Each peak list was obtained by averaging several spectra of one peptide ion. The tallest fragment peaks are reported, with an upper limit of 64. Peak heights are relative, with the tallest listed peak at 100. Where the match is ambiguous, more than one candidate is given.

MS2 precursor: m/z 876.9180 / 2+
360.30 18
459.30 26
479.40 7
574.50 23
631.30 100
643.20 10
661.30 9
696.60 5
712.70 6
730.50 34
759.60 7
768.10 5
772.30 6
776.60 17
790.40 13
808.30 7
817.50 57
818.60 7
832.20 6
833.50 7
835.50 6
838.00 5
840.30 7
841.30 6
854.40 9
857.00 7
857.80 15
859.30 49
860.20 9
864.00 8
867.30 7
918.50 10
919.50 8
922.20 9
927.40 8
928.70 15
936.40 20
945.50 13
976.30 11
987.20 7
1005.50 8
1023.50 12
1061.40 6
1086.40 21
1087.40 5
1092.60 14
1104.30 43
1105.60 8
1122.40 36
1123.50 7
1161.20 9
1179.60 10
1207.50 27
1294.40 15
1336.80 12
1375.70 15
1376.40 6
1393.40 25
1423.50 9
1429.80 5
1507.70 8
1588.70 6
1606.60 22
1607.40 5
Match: SIESEDFQSVGDVNVK
Assignment confidence: 99%
Modifications: none; Matched intensity: 69%; Backbone bonds with an ion: 14 of 15; From protein: E3 ubiquitin-protein ligase listerin (rkr1, O74349); Residues: 1455-1470; Species: Schizosaccharomyces pombe; Order not shown by the fragments: I2-E3
Fragment annotation:
* 360.30 = y(3)
* 459.30 = y(4)
* 574.50 = y(5)
* 631.30 = y(6)
* 730.50 = y(7)
* 817.50 = y(8)
* 945.50 = y(9)
* 1092.60 = y(10)
* 1207.50 = y(11)
* 1336.80 = y(12)
* 1423.50 = y(13)
* 833.50 = y(15)++
* 661.30 = b(6)
* 808.30 = b(7)
* 936.40 = b(8)
* 1023.50 = b(9)
* 1122.40 = b(10)
* 1179.60 = b(11)
* 1294.40 = b(12)
* 1393.40 = b(13)
* 1507.70 = b(14)
* 1606.60 = b(15)
* 927.40 = y(9)-H2O
* 643.20 = b(6)-H2O
* 790.40 = b(7)-H2O
* 918.50 = b(8)-H2O
* 1005.50 = b(9)-H2O
* 1104.30 = b(10)-H2O
* 1105.60 = b(10)-NH3
* 1375.70 = b(13)-H2O
* 1588.70 = b(15)-H2O
* 818.60 = y(8) isotope
* 1123.50 = b(10) isotope
* 1607.40 = b(15) isotope

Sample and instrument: organism=Schizosaccharomyces pombe. Fragmentation technique: CID. Fragments were measured at unit resolution, so match them within 0.5 m/z.